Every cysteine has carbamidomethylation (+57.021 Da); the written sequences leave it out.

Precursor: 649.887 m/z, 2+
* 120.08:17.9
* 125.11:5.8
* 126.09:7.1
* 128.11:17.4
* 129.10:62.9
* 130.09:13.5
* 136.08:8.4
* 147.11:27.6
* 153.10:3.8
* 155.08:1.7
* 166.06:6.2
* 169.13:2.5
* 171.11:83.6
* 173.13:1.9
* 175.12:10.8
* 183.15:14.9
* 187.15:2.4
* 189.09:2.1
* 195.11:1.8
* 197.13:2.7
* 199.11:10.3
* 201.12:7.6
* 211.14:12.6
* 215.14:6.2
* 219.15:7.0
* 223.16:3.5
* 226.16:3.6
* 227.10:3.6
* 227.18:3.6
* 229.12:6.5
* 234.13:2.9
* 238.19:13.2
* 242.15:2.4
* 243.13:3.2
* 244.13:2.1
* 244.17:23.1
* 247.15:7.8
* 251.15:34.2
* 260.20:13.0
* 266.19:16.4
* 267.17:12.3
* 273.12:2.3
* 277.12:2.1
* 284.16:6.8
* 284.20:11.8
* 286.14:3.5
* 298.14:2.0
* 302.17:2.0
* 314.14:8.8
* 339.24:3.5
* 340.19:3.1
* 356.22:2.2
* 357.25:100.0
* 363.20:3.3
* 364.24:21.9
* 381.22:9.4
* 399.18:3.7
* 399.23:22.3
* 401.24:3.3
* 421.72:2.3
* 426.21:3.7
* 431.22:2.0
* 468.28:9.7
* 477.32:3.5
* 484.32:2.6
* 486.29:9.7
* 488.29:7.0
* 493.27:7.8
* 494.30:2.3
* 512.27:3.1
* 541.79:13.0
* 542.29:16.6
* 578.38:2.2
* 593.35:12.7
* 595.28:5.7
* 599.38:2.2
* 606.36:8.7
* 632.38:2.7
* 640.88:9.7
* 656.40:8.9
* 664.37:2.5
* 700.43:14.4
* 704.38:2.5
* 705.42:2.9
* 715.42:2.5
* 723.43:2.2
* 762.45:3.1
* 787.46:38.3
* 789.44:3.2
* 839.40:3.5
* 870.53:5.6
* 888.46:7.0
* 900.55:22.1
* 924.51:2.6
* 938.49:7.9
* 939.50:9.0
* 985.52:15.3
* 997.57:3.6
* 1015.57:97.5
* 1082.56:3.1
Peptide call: (+42.01)-IKDLSTIEPLK
Match confidence: 0.30
Alternatives: IK(+42.01)DLSTIEPLK - 0.30; LK(+42.01)DISTLEPLK - 0.30
Observed mass: 1297.759 Da
Labelled peaks (best match): 357.25 y3 | 1015.57 y9 | 129.10 y1-H2O | 787.46 y7 | 147.11 y1 | 399.23 b3 | 900.55 y8 | 128.11 a1 | 266.19 b2-H2O | 183.15 PL-CO internal | 700.43 y6 | 130.09 y1-NH3 | 260.20 y2 | 211.14 PL internal | 267.17 b2-NH3 | 284.20 b2 | 199.11 EP-CO internal | 486.29 y4 | 468.28 y4-H2O | 640.88 precursor-H2O^2 | 381.22 b3-H2O | 201.12 LS internal | 284.16 LST-H2O internal | 229.12 DL internal | 215.14 TI internal | 997.57 y9-H2O | 227.10 EP internal | 339.24 y3-H2O | 243.13 IE internal | 340.19 IEP internal | 197.13 TI-H2O internal | 924.51 b8-H2O | 187.15 TI-CO internal | 494.30 b4-H2O | 599.38 y5 | 189.09 ST internal | 244.13 KD internal | 431.22 STIE internal | 302.17 LST internal | 173.13 LS-CO internal

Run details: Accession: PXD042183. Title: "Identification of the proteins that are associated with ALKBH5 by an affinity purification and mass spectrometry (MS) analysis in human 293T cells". Sample species: Homo sapiens. The sample: strain: HEK293T; material: nuclear extract; genotype: overexpression of HA-tagged ALKBH5; treatment: anti-HA affinity purification (bait HA-ALKBH5); medium: DMEM with 10% fetal bovine serum; extract: anti-HA immunoprecipitate, in-gel. The protein sample was treated with trypsin for digestion. Fragment spectra were generated by HCD and measured on Q Exactive.